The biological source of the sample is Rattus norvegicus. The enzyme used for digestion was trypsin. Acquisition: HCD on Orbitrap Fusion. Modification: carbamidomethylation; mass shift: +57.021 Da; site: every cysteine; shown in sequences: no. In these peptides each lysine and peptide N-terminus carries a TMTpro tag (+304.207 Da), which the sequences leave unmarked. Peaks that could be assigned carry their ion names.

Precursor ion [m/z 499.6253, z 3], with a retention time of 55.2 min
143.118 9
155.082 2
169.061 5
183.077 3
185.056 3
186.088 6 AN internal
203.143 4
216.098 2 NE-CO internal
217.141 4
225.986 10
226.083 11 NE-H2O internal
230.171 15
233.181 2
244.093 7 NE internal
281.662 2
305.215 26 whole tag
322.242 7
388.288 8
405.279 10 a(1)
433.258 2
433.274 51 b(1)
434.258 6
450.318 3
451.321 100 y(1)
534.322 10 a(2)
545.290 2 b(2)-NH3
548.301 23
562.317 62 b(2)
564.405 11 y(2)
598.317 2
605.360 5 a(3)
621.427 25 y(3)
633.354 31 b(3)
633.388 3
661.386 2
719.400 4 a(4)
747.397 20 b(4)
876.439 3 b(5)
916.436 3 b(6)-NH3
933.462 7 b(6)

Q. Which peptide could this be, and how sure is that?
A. QEANEGLK
Estimated probability: 99%
Lower-ranked matches: none

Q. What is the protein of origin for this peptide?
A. WD repeat-containing protein 7 (Wdr7, Q9ERH3), residues 365 to 372.

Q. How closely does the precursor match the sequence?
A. Computed m/z 499.6237, giving +3.3 ppm error.

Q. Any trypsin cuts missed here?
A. No, none.